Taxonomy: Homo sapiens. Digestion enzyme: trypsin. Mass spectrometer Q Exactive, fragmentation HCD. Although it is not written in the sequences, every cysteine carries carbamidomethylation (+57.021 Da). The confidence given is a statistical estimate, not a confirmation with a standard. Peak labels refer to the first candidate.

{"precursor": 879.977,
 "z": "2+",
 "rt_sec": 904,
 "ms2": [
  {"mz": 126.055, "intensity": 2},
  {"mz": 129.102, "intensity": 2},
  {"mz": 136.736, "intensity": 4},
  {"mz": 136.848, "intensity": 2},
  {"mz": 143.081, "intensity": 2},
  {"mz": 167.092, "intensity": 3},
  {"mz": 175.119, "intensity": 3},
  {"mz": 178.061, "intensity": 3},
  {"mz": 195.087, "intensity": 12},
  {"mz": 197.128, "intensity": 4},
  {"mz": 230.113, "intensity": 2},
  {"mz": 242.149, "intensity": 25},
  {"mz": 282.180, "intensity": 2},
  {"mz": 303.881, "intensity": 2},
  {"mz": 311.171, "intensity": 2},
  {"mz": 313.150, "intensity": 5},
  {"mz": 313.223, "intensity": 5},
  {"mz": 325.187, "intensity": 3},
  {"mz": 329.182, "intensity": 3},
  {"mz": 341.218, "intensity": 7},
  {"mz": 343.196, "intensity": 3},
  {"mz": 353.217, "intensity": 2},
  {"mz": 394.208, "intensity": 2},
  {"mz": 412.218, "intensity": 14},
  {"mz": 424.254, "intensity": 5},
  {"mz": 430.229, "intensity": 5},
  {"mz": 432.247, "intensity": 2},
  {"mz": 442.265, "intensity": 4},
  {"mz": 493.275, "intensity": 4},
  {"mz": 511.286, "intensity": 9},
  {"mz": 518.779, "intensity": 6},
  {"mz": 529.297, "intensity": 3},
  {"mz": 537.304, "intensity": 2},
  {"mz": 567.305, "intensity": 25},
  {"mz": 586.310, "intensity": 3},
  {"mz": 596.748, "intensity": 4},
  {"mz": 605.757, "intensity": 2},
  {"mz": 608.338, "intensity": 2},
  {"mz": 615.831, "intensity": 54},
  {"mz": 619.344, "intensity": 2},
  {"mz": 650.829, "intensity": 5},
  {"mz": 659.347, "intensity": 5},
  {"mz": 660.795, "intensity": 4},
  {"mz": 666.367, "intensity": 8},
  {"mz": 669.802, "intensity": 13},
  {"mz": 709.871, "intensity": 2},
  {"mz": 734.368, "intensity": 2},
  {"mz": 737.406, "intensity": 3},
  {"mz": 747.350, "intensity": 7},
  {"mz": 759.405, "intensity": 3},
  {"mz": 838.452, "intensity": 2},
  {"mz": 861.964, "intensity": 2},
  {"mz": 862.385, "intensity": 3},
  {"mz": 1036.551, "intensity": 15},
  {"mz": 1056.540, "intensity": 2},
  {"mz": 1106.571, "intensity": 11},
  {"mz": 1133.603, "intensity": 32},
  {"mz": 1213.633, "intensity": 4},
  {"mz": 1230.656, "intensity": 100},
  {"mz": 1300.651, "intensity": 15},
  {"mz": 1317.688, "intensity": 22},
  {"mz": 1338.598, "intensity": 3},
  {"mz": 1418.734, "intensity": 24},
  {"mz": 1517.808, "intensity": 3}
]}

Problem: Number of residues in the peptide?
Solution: It has 17 residues.

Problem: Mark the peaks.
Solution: 175.12 [y1], 666.37 [y5], 737.41 [y6], 838.45 [y7], 1036.55 [y9], 518.78 [y9^2], 1133.60 [y10], 567.31 [y10^2], 1230.66 [y11], 615.83 [y11^2], 1317.69 [y12], 659.35 [y12^2], 1418.73 [y13], 709.87 [y13^2], 1517.81 [y14], 759.41 [y14^2], 143.08 [b2], 242.15 [b3], 341.22 [b4], 442.27 [b5], 529.30 [b6], 1213.63 [y11-17], 1300.65 [y12-17], 650.83 [y12-17^2], 424.25 [b5-18], 511.29 [b6-18], 608.34 [b7-18], 313.22 [a4]

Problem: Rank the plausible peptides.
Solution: {"AAVVTSPPPTTAPHKER": "confident"}

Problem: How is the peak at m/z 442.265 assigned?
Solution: The ion b5 accounts for m/z 442.265: the first 5 residues (AAVVT), charge 1+.